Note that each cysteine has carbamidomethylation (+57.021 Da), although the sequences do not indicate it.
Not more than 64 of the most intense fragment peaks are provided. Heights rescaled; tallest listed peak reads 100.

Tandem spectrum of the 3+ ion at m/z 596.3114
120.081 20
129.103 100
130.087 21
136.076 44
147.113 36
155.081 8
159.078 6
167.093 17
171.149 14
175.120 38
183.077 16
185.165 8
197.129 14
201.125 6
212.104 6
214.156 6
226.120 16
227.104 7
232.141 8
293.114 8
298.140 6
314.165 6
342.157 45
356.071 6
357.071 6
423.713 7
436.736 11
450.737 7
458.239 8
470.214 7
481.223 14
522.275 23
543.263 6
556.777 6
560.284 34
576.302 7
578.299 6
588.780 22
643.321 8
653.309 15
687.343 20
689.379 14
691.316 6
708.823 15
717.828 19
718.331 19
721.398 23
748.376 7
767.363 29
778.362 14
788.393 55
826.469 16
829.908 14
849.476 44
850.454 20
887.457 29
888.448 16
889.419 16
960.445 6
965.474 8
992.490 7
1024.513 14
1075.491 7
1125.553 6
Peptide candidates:
  KYEIQTHVTTQGPER [0.99]
Modifications: none
Formula: C77H123N23O26
Monoisotopic mass: 1785.9010 Da
Bond coverage: 9 of 14
Peak identities:
120.081 20 ?
129.103 100 ?
130.087 21 ?
136.076 44 imm. Y
147.113 36 ?
155.081 8 ?
159.078 6 ?
167.093 17 ?
171.149 14 ?
175.120 38 y1
183.077 16 ?
185.165 8 ?
197.129 14 ?
201.125 6 ?
212.104 6 ?
214.156 6 ?
226.120 16 ?
227.104 7 ?
232.141 8 ?
293.114 8 ?
298.140 6 ?
314.165 6 ?
342.157 45 ?
356.071 6 ?
357.071 6 ?
423.713 7 ?
436.736 11 ?
450.737 7 b7^2
458.239 8 y4
470.214 7 ?
481.223 14 ?
522.275 23 ?
543.263 6 ?
556.777 6 ?
560.284 34 ?
576.302 7 ?
578.299 6 ?
588.780 22 ?
643.321 8 ?
653.309 15 ?
687.343 20 y6
689.379 14 ?
691.316 6 ?
708.823 15 ?
717.828 19 ?
718.331 19 ?
721.398 23 ?
748.376 7 y13^2
767.363 29 ?
778.362 14 ?
788.393 55 y7
826.469 16 ?
829.908 14 y14^2
849.476 44 ?
850.454 20 ?
887.457 29 y8
888.448 16 ?
889.419 16 ?
960.445 6 ?
965.474 8 ?
992.490 7 ?
1024.513 14 y9
1075.491 7 ?
1125.553 6 y10

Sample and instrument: Biological source: Arabidopsis thaliana. Experimental condition: strain: Col-0; genotype: wild type; material: seedlings (cotyledons); treatment: none (no lincomycin); time: 6 days after sowing; extract: soluble protein fraction. For digestion, trypsin was used. MS/MS acquired on Q Exactive.